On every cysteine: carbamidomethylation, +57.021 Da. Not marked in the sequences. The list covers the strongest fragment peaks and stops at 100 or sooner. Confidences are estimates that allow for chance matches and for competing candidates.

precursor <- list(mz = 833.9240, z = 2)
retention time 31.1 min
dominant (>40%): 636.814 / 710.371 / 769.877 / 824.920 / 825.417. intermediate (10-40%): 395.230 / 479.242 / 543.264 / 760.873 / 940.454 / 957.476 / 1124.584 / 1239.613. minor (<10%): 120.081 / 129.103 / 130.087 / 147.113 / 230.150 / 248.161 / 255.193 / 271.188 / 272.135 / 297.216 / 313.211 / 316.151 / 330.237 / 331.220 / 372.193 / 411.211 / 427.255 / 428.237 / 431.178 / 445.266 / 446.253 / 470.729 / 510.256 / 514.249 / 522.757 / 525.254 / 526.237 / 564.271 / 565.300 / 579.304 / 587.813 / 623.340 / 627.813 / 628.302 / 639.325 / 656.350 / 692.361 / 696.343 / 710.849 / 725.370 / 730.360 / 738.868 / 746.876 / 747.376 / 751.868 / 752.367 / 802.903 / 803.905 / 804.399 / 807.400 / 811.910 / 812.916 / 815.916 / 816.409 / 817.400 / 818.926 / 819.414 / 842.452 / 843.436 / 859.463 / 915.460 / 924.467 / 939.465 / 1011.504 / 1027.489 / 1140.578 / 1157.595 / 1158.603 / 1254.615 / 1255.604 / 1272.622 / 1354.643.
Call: RRDDISVDSLDFTK
Conf.: firm
Could also be: nothing close
Monoisotopic mass: 1665.8322 Da
Explained intensity: 80%
Bonds covered: 12 of 13
From protein: Serine/threonine-protein phosphatase 2A 55 kDa regulatory subunit B gamma isoform (PPP2R2C, Q9Y2T4)
Position in protein: 400-413
Precursor neutral mass: 1665.833 Da
Fragment annotation: 120.081 (immonium F) | 129.103 (y1-H2O) | 130.087 (y1-NH3) | 147.113 (y1) | 230.150 (y2-H2O) | 248.161 (y2) | 272.135 (RD internal) | 313.211 (b2) | 316.151 (DIS internal) | 395.230 (y3) | 411.211 (b3-NH3) | 428.237 (b3) | 431.178 (DDIS internal) | 470.729 (b8-NH3++) | 479.242 (b8++) | 510.256 (y4) | 514.249 (b9-NH3++) | 522.757 (b9++) | 525.254 (b4-H2O) | 526.237 (b4-NH3) | 543.264 (b4) | 579.304 (b10++) | 623.340 (y5) | 627.813 (b11-H2O++) | 628.302 (b11-NH3++) | 636.814 (b11++) | 639.325 (b5-NH3) | 656.350 (b5) | 692.361 (y6-H2O) | 710.371 (y6) | 725.370 (b6-H2O) | 746.876 (y13-H2O++) | 747.376 (y13-H2O++ isotope) | 751.868 (b13-H2O++) | 752.367 (b13-H2O++ isotope) | 760.873 (b13++) | 824.920 (prec-H2O++) | 825.417 (prec-NH3++) | 842.452 (b7) | 924.467 (y8) | 939.465 (b8-H2O) | 940.454 (b8-NH3) | 957.476 (b8) | 1011.504 (y9) | 1027.489 (b9-NH3) | 1124.584 (y10) | 1157.595 (b10) | 1158.603 (b10 isotope) | 1239.613 (y11) | 1254.615 (b11-H2O) | 1255.604 (b11-NH3) | 1272.622 (b11) | 1354.643 (y12)

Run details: The material is from Homo sapiens. Protein digestion was performed with trypsin. Fragmentation mode: HCD.